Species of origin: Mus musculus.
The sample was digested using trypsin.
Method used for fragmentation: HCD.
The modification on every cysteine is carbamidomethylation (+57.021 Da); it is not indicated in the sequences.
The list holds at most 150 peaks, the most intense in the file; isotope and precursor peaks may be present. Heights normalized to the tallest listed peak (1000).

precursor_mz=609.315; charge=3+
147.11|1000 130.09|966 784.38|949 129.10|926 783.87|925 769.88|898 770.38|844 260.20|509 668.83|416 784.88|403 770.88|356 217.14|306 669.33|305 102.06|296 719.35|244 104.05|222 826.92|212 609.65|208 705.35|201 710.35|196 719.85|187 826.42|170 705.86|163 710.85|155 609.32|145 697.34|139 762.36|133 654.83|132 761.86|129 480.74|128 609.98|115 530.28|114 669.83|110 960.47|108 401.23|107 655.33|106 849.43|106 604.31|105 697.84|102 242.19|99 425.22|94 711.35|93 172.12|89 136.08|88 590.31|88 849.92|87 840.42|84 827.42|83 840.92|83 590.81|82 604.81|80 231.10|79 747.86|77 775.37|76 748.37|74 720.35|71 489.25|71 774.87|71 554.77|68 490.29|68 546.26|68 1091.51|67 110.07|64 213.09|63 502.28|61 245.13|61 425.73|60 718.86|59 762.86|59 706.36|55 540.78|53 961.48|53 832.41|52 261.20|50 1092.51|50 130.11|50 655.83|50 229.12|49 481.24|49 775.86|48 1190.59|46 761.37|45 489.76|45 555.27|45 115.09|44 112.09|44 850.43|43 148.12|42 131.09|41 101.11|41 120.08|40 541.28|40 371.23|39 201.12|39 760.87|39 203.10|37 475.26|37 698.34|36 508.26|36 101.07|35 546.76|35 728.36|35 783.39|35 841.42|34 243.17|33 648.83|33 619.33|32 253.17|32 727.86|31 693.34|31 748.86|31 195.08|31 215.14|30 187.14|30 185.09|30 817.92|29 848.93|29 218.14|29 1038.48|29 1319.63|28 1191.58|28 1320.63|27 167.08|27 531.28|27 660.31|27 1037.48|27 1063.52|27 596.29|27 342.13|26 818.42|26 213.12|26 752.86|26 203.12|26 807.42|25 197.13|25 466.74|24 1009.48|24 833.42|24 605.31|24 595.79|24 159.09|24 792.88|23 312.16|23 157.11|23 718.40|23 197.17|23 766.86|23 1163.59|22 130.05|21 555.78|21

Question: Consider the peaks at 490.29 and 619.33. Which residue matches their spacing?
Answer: With a residue mass of 129.04, glutamate (E) matches the gap of 129.04.

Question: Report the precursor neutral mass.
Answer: It is 1824.923 Da, since (m/z − 1.00728) × 3 gives that value.

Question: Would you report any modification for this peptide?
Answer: Negative.

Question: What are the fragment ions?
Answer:
mz,ion
147.11,y1+
130.09,y1-NH3+
784.38,b12++ M+1
129.10,y1-H2O+
783.87,b12++
260.20,y2+
668.83,b10++
784.88,b12++ M+2
217.14,a2+
669.33,b10++ M+1
102.06,immonium E
719.35,b11++
104.05,immonium M
609.65,precursor+++ M+1
710.35,b11-H2O++
719.85,b11++ M+1
710.85,b11-H2O++ M+1
609.32,precursor+++
480.74,b7-NH3++
609.98,precursor+++ M+2
530.28,b4+
669.83,b10++ M+2
960.47,b7-NH3+
401.23,b3+
604.31,b9++
242.19,y2-H2O+
425.22,b6++
711.35,b11-H2O++ M+2
136.08,immonium Y
840.42,b13++
840.92,b13++ M+1
604.81,b9++ M+1
231.10,int ET
775.37,b12-H2O++ M+1
720.35,b11++ M+2
489.25,b7++
774.87,b12-H2O++
554.77,b8++
490.29,y4+
546.26,b8-NH3++
1091.51,b8-NH3+
213.09,int ET-H2O
502.28,a4+
245.13,b2+
425.73,b6++ M+1
961.48,b7-NH3+ M+1
832.41,b6-NH3+
261.20,y2+ M+1
1092.51,b8-NH3+ M+1
130.11,y1-H2O+ M+1
229.12,int VE
481.24,b7-NH3++ M+1
775.86,b12-H2O++ M+2
1190.59,b9-NH3+
489.76,b7++ M+1
555.27,b8++ M+1
112.09,immonium R-NH3
148.12,y1+ M+1
131.09,y1-NH3+ M+1
101.11,immonium K
371.23,y3-H2O+
201.12,int VE-CO
203.10,int ET-CO
101.07,immonium Q
546.76,b8-NH3++ M+1
841.42,b13++ M+2
243.17,y2-NH3+
648.83,y10++
619.33,y5+
693.34,b5+
218.14,a2+ M+1
1319.63,b10-NH3+
1320.63,b10-NH3+ M+1
531.28,b4+ M+1
660.31,b10-NH3++
596.29,b9-NH3++ M+1
833.42,b6-NH3+ M+1
605.31,int REYR
595.79,b9-NH3++
718.40,y6+
555.78,b8++ M+2

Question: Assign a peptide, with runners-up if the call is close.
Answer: MIREYRQMVETELK - 99%

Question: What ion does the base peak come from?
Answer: The signal at m/z 147.11 is annotated y1+: the last residue (K), charge 1+.

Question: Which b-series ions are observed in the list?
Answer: b2, b3, b4, b5, b6, b7, b8, b9, b10, b11, b12 and b13.

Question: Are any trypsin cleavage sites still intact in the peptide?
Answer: After R3 and R6; 2 in total.